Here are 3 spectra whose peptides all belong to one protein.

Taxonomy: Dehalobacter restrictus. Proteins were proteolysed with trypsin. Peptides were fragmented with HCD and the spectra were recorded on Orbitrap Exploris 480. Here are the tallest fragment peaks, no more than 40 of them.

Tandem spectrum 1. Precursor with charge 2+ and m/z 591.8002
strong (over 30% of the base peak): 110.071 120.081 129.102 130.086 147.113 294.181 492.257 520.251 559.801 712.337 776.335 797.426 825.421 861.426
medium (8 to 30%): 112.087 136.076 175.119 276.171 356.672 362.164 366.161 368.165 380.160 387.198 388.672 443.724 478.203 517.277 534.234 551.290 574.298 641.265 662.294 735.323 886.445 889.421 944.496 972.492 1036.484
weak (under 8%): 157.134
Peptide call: RTEM[Oxidation]QNIFK
Conf.: 99%
Alternative assignments: none found
Assignments:
147.11,y(1)+ +K
294.18,y(2)+ +F
387.20,b(3)+ +RTE
534.23,b(4)+ +M[Oxidation]
662.29,b(5)+ +Q
776.34,b(6)+ +N
388.67,b(6)++
889.42,b(7)+ +I
1036.48,b(8)+ +F
129.10,y(1)-H2O+
130.09,y(1)-NH3+
276.17,y(2)-H2O+
712.34,b(6)-CH4SO+
380.16,b(6)-NH3++
825.42,b(7)-CH4SO+
972.49,b(8)-CH4SO+
861.43,a(7)+
559.80,precursor-CH4SO++
112.09,imm. R-NH3
120.08,imm. F

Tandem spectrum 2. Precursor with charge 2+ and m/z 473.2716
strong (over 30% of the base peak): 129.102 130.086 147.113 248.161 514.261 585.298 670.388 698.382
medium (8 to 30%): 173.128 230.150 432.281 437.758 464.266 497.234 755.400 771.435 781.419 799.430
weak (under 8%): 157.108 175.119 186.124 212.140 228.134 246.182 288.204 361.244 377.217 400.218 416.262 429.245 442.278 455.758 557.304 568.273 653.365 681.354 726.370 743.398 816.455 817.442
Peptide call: REIDALTK
Conf.: 99%
Alternative assignments: none found
Assignments:
147.11,y(1)+ +K
248.16,y(2)+ +T
361.24,y(3)+ +L
432.28,y(4)+ +A
514.26,b(4)+
585.30,b(5)+ +A
698.38,b(6)+ +L
799.43,b(7)+ +T
400.22,b(7)++
129.10,y(1)-H2O+
130.09,y(1)-NH3+
230.15,y(2)-H2O+
497.23,b(4)-NH3+
568.27,b(5)-NH3+
681.35,b(6)-NH3+
781.42,b(7)-H2O+
557.30,a(5)+
670.39,a(6)+
771.44,a(7)+
464.27,precursor-H2O++

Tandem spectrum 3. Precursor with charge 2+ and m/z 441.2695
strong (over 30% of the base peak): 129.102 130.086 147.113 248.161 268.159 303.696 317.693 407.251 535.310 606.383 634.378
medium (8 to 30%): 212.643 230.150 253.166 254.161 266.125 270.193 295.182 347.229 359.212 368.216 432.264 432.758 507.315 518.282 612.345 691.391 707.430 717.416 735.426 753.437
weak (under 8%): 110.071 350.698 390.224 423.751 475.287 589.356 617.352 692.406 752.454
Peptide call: IRHQVTK
Conf.: 99%
Alternative assignments: none found
Assignments:
147.11,y(1)+ +K
248.16,y(2)+ +T
347.23,y(3)+ +V
475.29,y(4)+ +Q
612.35,y(5)+ +H
270.19,b(2)+ +IR
407.25,b(3)+ +H
535.31,b(4)+ +Q
268.16,b(4)++
634.38,b(5)+ +V
317.69,b(5)++
735.43,b(6)+ +T
368.22,b(6)++
129.10,y(1)-H2O+
130.09,y(1)-NH3+
230.15,y(2)-H2O+
253.17,b(2)-NH3+
390.22,b(3)-NH3+
518.28,b(4)-NH3+
617.35,b(5)-NH3+
717.42,b(6)-H2O+
359.21,b(6)-H2O++
507.32,a(4)+
606.38,a(5)+
707.43,a(6)+
432.26,precursor-H2O++
432.76,precursor-NH3++
266.13,internal-HQ
110.07,imm. H

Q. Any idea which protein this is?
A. Aspartate--tRNA(Asp/Asn) ligase (aspS, A0A857DHC8).

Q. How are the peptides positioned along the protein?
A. RTEMQNIFK (136-144), IRHQVTK (145-151), REIDALTK (337-344).

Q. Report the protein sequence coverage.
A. That is 24 of 593 residues, so 4%.